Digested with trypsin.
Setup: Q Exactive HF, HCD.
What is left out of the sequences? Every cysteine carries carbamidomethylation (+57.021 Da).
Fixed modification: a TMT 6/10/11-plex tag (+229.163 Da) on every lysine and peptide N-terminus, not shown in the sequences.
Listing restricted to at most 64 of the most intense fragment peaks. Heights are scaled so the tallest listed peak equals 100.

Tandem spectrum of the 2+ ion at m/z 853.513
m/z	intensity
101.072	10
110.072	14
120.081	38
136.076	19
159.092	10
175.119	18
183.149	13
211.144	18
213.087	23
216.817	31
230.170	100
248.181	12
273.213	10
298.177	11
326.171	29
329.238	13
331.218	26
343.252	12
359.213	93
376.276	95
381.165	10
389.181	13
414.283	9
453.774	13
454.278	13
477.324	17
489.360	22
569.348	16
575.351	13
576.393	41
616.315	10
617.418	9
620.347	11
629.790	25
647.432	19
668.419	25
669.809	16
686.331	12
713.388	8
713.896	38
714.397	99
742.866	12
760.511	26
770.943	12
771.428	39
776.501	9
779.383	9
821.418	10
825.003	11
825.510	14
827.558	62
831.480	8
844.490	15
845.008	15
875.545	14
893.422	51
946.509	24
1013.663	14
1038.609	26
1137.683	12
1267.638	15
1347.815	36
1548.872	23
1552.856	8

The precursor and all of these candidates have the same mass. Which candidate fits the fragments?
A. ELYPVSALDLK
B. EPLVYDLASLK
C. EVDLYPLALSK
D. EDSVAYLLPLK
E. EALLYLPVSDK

B, which is EPLVYDLASLK. b and y ions with a match: 6 for A, 14 for B, 7 for C, 4 for D and 3 for E.

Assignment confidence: 99%
Peaks accounted for: 136.076 is Y immonium; 230.170 is intact tag; 331.218 is a1; 359.213 is b1; 376.276 is y1; 489.360 is y2; 569.348 is b3; 576.393 is y3; 647.432 is y4; 668.419 is b4; 760.511 is y5; 831.480 is b5; 844.490 is parent-H2O^2; 845.008 is parent-NH3^2; 875.545 is y6; 946.509 is b6; 1038.609 is y7; 1137.683 is y8; 1347.815 is y10